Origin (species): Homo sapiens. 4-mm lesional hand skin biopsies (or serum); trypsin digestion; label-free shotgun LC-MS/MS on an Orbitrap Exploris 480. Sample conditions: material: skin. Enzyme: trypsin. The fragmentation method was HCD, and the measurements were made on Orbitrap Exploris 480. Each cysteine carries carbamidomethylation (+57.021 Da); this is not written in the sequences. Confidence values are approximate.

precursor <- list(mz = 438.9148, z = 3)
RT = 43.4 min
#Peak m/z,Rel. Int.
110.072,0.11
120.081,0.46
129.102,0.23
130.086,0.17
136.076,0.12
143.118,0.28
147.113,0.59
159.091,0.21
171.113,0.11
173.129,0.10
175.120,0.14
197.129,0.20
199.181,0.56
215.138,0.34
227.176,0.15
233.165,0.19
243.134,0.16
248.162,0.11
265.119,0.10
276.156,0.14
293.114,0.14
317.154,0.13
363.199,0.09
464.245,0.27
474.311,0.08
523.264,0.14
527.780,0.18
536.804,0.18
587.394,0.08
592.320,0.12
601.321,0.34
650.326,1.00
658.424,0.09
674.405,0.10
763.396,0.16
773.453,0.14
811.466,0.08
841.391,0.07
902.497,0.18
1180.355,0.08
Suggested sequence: LEGLEDALQKAK (0.99)
Molecular formula: C57H99N15O20
Mass error: +2.7 ppm
Share of listed intensity explained: 33%
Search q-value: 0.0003
Order taken from the database: G3-L4, Q9-A11
Ions assigned: y1 at 147.113 | y4 at 474.311 | y5 at 587.394 | y6 at 658.424 | y7 at 773.453 | y8 at 902.497 | y10++ at 536.804 | y11++ at 601.321 | b2 at 243.134 | y1-H2O at 129.102 | y1-NH3 at 130.086 | y11-H2O++ at 592.320 | a2 at 215.138